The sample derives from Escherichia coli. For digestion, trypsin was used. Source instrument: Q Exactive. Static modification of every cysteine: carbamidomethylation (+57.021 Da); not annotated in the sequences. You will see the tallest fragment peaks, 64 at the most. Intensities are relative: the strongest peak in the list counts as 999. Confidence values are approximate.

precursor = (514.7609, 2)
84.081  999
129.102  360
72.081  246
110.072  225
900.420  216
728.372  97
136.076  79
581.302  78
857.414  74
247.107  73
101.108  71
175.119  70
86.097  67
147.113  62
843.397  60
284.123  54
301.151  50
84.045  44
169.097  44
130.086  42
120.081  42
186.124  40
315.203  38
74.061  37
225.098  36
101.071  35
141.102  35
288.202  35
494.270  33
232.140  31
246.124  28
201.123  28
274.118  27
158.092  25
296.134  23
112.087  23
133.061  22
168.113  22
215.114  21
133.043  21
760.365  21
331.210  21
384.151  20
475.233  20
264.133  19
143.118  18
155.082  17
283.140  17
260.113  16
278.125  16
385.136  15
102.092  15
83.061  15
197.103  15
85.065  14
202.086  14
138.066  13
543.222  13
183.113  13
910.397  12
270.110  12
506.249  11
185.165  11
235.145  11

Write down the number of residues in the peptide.
Residues: 9.

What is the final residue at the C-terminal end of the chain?
Arginine, i.e. R.

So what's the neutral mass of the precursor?
The m/z less the proton mass (1.00728), all multiplied by 2, is 1027.507 Da.

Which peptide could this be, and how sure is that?
KGDFSYVGR
Confidence in the match: confident, 99%

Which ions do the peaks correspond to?
72.081 (imm(V)), 84.081 (imm(K-NH3)), 101.108 (a1), 112.087 (imm(R-NH3)), 120.081 (imm(F)), 136.076 (imm(Y)), 158.092 (y1-NH3), 168.113 (b2-H2O), 169.097 (b2-NH3), 175.119 (y1), 186.124 (b2), 215.114 (y2-NH3), 232.140 (y2), 283.140 (b3-H2O), 284.123 (b3-NH3), 301.151 (b3), 331.210 (y3), 494.270 (y4), 506.249 (parent-NH3++), 581.302 (y5), 728.372 (y6), 843.397 (y7), 900.420 (y8)

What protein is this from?
sn-glycerol-3-phosphate-binding periplasmic protein UgpB (ugpB, P0AG81), residues 243 to 251.

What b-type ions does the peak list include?
b2 and b3.